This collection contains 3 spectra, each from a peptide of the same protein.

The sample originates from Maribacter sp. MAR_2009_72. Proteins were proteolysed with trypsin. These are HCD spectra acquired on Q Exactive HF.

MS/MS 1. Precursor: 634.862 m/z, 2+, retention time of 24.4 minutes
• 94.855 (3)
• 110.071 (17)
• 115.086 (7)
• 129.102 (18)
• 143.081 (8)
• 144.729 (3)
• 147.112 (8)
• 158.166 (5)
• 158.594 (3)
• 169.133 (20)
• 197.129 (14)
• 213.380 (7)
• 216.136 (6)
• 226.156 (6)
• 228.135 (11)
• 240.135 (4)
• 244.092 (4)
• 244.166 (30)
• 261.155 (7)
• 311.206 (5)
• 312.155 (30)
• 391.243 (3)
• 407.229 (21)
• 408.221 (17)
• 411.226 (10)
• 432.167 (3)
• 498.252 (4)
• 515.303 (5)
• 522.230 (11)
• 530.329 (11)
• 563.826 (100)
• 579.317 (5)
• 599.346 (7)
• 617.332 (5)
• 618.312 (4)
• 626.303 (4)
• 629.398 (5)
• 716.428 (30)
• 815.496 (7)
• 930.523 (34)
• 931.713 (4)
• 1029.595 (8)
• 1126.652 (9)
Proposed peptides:
1. AAPVDVSVASKPK [99%]
Peak identities: 147.112 y1 +K; 244.166 y2 +P; 530.329 y5 +ASK; 629.398 y6 +V; 716.428 y7 +S; 815.496 y8 +V; 930.523 y9 +D; 1029.595 y10 +V; 515.303 y10++; 1126.652 y11 +P; 563.826 y11++; 599.346 y12++ +A; 143.081 b2 +AA; 240.135 b3 +P; 129.102 y1-H2O; 226.156 y2-H2O; 115.086 a2; 169.133 internal-PV-CO; 197.129 internal-PV; 216.136 internal-SK; 312.155 internal-PVD; 411.226 internal-PVDV; 498.252 internal-PVDVS

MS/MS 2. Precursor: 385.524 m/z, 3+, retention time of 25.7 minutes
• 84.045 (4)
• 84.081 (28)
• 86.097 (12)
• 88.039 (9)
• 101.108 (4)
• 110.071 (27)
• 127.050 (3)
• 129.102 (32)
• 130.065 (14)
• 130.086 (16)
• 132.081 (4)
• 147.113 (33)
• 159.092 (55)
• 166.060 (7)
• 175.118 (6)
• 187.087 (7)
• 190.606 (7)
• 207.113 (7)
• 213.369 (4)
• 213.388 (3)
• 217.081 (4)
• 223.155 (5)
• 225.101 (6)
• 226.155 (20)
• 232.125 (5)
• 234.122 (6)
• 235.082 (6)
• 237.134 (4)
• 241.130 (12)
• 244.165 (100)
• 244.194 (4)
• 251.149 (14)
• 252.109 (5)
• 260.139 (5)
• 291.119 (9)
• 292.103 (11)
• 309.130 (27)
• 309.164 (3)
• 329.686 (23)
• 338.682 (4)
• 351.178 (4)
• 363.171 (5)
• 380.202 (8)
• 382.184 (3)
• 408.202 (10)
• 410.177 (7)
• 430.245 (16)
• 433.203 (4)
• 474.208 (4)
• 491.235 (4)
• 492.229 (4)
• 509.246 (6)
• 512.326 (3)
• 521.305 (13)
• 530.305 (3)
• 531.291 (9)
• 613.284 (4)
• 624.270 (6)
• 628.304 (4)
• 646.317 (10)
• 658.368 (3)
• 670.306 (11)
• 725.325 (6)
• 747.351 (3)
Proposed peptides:
1. GNHVTDTWPK [99%]
Peak identities: 147.113 y1 +K; 244.165 y2 +P; 430.245 y3 +W; 531.291 y4 +T; 646.317 y5 +D; 309.130 b3 +GNH; 408.202 b4 +V; 509.246 b5 +T; 624.270 b6 +D; 725.325 b7 +T; 129.102 y1-H2O; 130.086 y1-NH3; 226.155 y2-H2O; 207.113 y3-NH3++; 628.304 y5-H2O; 291.119 b3-H2O; 292.103 b3-NH3; 491.235 b5-H2O; 380.202 a4; 217.081 internal-TD; 237.134 internal-HV; 252.109 internal-NH; 351.178 internal-NHV; 84.081 immonium K-NH3; 88.039 immonium D; 101.108 immonium K; 110.071 immonium H; 159.092 immonium W

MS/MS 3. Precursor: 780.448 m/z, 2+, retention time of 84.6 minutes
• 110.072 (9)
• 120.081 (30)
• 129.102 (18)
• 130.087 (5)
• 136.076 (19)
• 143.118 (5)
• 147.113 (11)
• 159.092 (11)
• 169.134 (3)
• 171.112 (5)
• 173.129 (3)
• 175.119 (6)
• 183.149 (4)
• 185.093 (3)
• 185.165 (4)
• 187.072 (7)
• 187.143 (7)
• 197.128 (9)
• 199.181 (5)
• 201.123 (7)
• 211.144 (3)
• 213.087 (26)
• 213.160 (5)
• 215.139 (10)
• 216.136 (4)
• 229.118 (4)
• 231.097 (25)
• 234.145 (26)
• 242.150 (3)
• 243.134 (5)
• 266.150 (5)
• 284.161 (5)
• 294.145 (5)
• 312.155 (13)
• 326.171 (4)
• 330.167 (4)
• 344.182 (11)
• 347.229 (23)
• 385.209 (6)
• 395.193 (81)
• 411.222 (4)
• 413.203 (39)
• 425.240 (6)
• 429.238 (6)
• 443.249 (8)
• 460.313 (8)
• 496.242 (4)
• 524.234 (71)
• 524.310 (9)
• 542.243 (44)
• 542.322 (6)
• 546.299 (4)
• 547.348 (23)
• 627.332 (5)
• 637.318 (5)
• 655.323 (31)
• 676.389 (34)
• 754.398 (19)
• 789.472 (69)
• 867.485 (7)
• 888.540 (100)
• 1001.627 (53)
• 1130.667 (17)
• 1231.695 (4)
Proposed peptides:
1. QSLTEIVIESIISK [98%]
Peak identities: 147.113 y1 +K; 234.145 y2 +S; 347.229 y3 +I; 460.313 y4 +I; 547.348 y5 +S; 676.389 y6 +E; 789.472 y7 +I; 888.540 y8 +V; 1001.627 y9 +I; 1130.667 y10 +E; 129.102 y1-H2O; 130.087 y1-NH3; 216.136 y2-H2O; 312.155 b3-NH3; 413.203 b4-NH3; 542.243 b5-NH3; 655.323 b6-NH3; 754.398 b7-NH3; 867.485 b8-NH3; 173.129 internal-SL-CO; 185.165 internal-IV-CO; 187.143 internal-LT-CO; 197.128 internal-LT-H2O; 201.123 internal-SL; 213.087 internal-TE-H2O; 213.160 internal-IV; 215.139 internal-LT; 231.097 internal-TE; 243.134 internal-EI; 326.171 internal-LTE-H2O; 330.167 internal-IES; 344.182 internal-LTE; 429.238 internal-VIES; 443.249 internal-TEIV

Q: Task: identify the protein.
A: Large ribosomal subunit protein bL21 (rplU, A0ABY0UZA4, Maribacter dokdonensis).

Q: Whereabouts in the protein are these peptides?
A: QSLTEIVIESIISK (91-104), AAPVDVSVASKPK (125-137), GNHVTDTWPK (190-199).

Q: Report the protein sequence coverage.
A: Covered residues: 37/225 (16%).